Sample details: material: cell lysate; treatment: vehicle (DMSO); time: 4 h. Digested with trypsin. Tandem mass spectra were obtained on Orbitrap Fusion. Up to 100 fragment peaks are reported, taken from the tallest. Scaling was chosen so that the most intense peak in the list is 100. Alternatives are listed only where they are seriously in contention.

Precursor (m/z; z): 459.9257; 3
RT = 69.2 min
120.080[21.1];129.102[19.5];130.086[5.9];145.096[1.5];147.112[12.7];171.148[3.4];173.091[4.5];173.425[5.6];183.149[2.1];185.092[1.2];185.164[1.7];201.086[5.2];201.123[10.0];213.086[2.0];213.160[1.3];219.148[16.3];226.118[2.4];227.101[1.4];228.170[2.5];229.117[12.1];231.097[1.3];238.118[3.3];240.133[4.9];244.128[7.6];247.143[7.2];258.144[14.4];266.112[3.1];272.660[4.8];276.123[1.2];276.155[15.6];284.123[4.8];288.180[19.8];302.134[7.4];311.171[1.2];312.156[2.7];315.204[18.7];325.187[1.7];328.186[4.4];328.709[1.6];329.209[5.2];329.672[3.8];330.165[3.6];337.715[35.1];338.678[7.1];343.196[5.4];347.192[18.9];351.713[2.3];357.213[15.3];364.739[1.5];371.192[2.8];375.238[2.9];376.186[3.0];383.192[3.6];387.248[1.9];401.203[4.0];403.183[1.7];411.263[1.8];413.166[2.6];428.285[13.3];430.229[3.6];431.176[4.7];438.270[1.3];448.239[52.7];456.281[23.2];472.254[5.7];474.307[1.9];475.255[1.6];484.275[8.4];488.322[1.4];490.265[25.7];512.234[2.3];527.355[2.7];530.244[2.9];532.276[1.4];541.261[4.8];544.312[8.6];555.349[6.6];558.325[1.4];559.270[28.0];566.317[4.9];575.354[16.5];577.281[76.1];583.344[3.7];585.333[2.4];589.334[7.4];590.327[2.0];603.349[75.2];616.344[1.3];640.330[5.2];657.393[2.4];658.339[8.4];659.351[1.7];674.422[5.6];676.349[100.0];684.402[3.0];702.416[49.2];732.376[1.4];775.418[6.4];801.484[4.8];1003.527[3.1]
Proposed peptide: FVKDIVVETAEK
Estimated confidence: 0.99
Competing matches: none
Error: +0.1 ppm
Matched intensity: 77%
Residues whose order the peaks leave open: F1-V2
Ion assignments: 120.080 -> imm. F, 129.102 -> y1-H2O, 130.086 -> y1-NH3, 145.096 -> int TA-CO, 147.112 -> y1, 173.091 -> int TA, 185.164 -> int IV-CO, 201.086 -> int AE, 201.123 -> int DI-CO, 213.086 -> int ET-H2O, 213.160 -> int IV, 219.148 -> a2, 228.170 -> int VK, 229.117 -> int DI, 231.097 -> int ET, 244.128 -> int KD, 247.143 -> b2, 258.144 -> y2-H2O, 276.155 -> y2, 284.123 -> int ETA-H2O, 302.134 -> int ETA, 328.186 -> int DIV, 329.672 -> y6-H2O²⁺, 330.165 -> y3-NH3, 338.678 -> y6²⁺, 343.196 -> b6-NH3²⁺, 347.192 -> y3, 351.713 -> b6²⁺, 357.213 -> int KDI, 375.238 -> b3, 401.203 -> int VETA, 430.229 -> y4-H2O, 431.176 -> int ETAE, 448.239 -> y4, 456.281 -> int VKDI, 472.254 -> b4-H2O, 490.265 -> b4, 559.270 -> y5-H2O, 566.317 -> y10²⁺, 575.354 -> a5, 577.281 -> y5, 585.333 -> b5-H2O, 603.349 -> b5, 658.339 -> y6-H2O, 674.422 -> a6, 676.349 -> y6, 684.402 -> b6-H2O, 702.416 -> b6, 775.418 -> y7, 801.484 -> b7, 1003.527 -> y9